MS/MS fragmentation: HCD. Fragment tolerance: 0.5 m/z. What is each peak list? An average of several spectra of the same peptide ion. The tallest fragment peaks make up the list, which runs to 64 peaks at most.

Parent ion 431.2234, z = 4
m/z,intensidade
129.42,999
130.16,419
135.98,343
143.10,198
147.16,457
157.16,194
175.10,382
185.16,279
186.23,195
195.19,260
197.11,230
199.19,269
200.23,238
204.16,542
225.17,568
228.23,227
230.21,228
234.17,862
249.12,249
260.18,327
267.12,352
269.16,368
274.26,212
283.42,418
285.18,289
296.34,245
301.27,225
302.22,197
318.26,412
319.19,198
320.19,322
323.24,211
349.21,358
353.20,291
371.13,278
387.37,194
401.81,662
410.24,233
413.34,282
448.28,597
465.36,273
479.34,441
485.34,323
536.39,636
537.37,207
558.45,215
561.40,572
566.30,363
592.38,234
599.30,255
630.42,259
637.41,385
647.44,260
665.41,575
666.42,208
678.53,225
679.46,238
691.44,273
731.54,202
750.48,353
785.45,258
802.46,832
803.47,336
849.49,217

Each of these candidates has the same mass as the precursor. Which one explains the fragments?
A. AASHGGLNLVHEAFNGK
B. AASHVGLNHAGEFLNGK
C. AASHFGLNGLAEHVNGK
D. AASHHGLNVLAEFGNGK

AASHGGLNLVHEAFNGK, choice A. b and y ions matched in the spectrum: 13 for A, 10 for B, 8 for C and 10 for D.

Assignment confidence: 99%
Interpreted peaks: 143.10 is b2+, 147.16 is y1+, 204.16 is y2+, 230.21 is b3+, 301.27 is y8+++ or y3-NH3+, 318.26 is y3+, 349.21 is b4-H2O+, 401.81 is y7++, 465.36 is y4+, 536.39 is y5+, 537.37 is y5+ iso1, 665.41 is y6+, 666.42 is y6+ iso1, 678.53 is y13++, 785.45 is y7-NH3+, 802.46 is y7+, 803.47 is y7+ iso1